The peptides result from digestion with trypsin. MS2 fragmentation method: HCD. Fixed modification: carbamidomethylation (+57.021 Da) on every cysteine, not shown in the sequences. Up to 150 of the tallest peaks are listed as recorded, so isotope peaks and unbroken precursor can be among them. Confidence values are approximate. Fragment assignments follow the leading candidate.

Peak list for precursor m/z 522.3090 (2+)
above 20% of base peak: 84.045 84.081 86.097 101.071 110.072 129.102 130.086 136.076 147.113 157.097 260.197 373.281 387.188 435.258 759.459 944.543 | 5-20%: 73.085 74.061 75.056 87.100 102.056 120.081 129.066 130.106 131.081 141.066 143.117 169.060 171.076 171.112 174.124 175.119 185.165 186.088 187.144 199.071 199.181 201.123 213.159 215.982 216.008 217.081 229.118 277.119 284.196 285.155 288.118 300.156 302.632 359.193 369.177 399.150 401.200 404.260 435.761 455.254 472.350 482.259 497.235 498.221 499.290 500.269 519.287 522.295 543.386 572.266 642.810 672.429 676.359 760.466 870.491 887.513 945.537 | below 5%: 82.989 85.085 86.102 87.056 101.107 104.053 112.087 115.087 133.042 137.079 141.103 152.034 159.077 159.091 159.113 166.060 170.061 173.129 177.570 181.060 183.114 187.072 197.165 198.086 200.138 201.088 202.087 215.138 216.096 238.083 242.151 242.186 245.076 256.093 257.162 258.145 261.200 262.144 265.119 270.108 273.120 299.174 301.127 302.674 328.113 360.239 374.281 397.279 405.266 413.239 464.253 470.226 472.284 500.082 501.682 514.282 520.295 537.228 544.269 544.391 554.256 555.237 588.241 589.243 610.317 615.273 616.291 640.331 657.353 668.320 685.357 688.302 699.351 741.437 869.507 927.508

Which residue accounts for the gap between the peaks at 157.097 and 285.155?
The residue mass of glutamine (Q) is 128.059, which matches the gap of 128.058.

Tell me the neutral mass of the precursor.
1042.603 Da [(m/z − 1.00728) × 2].

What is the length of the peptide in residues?
10 residues in total.

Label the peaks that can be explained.
Imm-E-H2O = 84.045, Imm-K-NH3 = 84.081, Imm-K-NH3 isotope = 85.085, Imm-L/I = 86.097, Imm-L/I isotope = 87.100, Imm-Q = 101.071, Imm-K = 101.107, Imm-E = 102.056, a2 = 129.102, y1-NH3 = 130.086, a2 isotope = 130.106, internal AV-CO = 143.117, y1 = 147.113, b2 = 157.097, internal AV = 171.112, internal VL-CO = 185.165, internal GQ = 186.088, internal QS-H2O = 198.086, internal SE-H2O = 199.071, internal EA = 201.088, internal VL = 213.159, internal QS = 216.096, internal SE = 217.081, y2-H2O = 242.186, a3 = 257.162, y2 = 260.197, y2 isotope = 261.200, internal SEA-H2O = 270.108, internal GQS = 273.120, internal AVL = 284.196, b3 = 285.155, internal SEA = 288.118, internal EAV = 300.156, y3 = 373.281, y3 isotope = 374.281, internal SEAV = 387.188, internal AVLL = 397.279, internal EAVL = 413.239, y8-H2O++ = 435.258, y8-H2O++ isotope = 435.761, y4 = 472.350, y5 = 543.386, a6 = 544.269, y5 isotope = 544.391, b6-H2O = 554.256, b6-NH3 = 555.237, b6 = 572.266, y6 = 672.429, y7 = 759.459, y7 isotope = 760.466, y8-H2O = 869.507, y8-NH3 = 870.491, y8 = 887.513, y9-NH3 = 927.508, y9 = 944.543

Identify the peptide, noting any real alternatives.
VGQSEAVLLK
Estimated confidence: 99%
Alternative assignments: none

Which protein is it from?
60S acidic ribosomal protein P0 (A0A068Y9A4), residues 167 to 176.

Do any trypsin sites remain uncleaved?
None present.

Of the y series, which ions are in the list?
y1, y2, y3, y4, y5, y6, y7, y8 and y9.

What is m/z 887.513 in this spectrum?
Ion: y8. m/z: 887.513. Corresponds to the last 8 residues (QSEAVLLK), charge 1+.